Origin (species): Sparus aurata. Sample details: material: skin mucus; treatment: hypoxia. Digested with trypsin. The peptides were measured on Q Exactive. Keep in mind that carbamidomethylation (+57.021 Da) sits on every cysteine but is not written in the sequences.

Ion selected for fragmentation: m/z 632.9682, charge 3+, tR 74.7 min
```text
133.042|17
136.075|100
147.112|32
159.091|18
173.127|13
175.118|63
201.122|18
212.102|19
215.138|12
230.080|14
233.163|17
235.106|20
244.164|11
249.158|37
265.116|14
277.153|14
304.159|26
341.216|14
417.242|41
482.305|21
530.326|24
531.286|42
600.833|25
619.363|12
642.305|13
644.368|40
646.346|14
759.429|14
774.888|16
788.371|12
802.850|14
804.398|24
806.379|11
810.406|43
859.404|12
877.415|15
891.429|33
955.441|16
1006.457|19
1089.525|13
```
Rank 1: FLYHGTSAESCNLIER
Confidence in the match: 0.99
Formula: C82H125N23O27S | Monoisotopic mass: 1895.8836 Da | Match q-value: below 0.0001 | From protein: Poly [ADP-ribose] polymerase (A0A671UH22) | Residues: 578-593 | Taxon: Sparus aurata | Order not shown by the fragments: F1-S7
Assigned peaks:
y1 175.118
y2 304.159
y3 417.242
y4 530.326
y5 644.368
y6 804.398
y7 891.429
b7 806.379
b8 877.415
b9 1006.457
b7-H2O 788.371
b8-H2O 859.404
a2 233.163
internal LY-CO 249.158
internal LY 277.153
internal NLI 341.216
immonium C(cam) 133.042
immonium Y 136.075